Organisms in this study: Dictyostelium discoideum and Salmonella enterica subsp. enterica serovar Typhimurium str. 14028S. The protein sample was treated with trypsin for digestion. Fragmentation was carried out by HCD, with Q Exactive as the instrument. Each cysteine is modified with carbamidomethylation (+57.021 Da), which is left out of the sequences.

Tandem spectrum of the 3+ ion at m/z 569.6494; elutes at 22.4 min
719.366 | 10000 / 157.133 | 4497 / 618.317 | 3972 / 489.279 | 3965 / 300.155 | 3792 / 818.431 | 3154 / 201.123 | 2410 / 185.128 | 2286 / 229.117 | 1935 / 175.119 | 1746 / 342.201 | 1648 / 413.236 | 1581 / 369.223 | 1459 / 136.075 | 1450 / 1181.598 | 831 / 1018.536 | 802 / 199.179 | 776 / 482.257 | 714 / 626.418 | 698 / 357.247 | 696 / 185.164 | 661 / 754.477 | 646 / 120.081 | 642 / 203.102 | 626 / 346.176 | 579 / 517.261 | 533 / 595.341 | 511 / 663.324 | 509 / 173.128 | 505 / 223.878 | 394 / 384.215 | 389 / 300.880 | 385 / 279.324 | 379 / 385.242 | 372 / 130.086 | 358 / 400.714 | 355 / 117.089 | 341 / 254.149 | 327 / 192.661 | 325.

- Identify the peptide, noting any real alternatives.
  #1 ALDLIYSLVTESNIR	99%

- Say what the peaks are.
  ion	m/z
Imm-Y	136.075
a2	157.133
SL-CO internal	173.128
y1	175.119
b2	185.128
SL internal	201.123
LD internal	229.117
b3	300.155
LDL internal	342.201
a4	385.242
y7-H2O(2+)	400.714
b4	413.236
y4	489.279
y5	618.317
y6	719.366
y7	818.431
y9	1018.536
y10	1181.598